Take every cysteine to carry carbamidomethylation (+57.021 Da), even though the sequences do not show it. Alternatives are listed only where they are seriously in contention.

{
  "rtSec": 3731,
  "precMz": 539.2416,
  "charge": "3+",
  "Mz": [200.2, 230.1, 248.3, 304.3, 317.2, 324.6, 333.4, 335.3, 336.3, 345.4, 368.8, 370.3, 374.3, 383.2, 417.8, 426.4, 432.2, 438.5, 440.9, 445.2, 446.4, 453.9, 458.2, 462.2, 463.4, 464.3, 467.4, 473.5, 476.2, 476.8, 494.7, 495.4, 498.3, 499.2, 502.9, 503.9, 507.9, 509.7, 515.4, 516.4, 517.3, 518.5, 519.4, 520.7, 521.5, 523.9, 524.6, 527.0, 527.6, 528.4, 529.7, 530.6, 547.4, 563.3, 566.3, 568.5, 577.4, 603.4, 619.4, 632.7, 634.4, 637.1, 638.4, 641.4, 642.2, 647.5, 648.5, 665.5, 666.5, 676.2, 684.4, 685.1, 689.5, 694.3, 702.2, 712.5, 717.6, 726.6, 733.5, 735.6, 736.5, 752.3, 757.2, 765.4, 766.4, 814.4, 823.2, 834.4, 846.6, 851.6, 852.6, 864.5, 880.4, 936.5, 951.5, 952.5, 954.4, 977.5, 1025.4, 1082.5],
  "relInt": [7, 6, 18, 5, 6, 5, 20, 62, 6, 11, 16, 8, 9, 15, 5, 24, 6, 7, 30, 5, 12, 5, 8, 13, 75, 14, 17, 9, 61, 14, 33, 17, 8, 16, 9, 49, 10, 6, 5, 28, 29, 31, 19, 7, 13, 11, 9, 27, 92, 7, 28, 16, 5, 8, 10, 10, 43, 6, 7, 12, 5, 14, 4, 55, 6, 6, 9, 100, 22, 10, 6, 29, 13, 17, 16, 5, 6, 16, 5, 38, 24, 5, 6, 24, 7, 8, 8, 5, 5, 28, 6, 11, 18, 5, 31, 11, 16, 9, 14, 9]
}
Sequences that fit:
  KDGMDFADAMAQSTK, 0.99
Mods: none | Chemical formula: C66H106N18O25S2 | Calculated mass: 1614.7018 Da | Error: +0.7 ppm | Bond coverage: 10 of 14 | Neutral mass: 1614.703 Da
Ion assignments: {"y2": 248.3, "y3-H2O": 317.2, "y6^2": 333.4, "y3": 335.3, "y7^2": 368.8, "b7-H2O^2": 374.3, "b7^2": 383.2, "y8^2": 426.4, "b4": 432.2, "b8^2": 440.9, "y4-H2O": 445.2, "y4": 463.4, "y4 M+1": 464.3, "b9-H2O^2": 467.4, "b9^2": 476.2, "y5-NH3": 517.3, "b11-H2O^2": 568.5, "b11^2": 577.4, "b12^2": 641.4, "y6": 665.5, "y6 M+1": 666.5, "b13^2": 685.1, "b6": 694.3, "b14^2": 735.6, "b7": 765.4, "b7 M+1": 766.4, "y8": 851.6, "y8 M+1": 852.6, "b8": 880.4, "b9": 951.5, "b9 M+1": 952.5, "b10": 1082.5}

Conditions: The sample was sourced from Saccharomyces cerevisiae. Sample conditions: material: mother cells; treatment: alpha-factor synchronization; time: one cell cycle after G1 release; fraction: fraction 3. Proteins were cut into peptides with trypsin. Instrument = LTQ Orbitrap. MS2 resolution: low (0.5 m/z tolerance).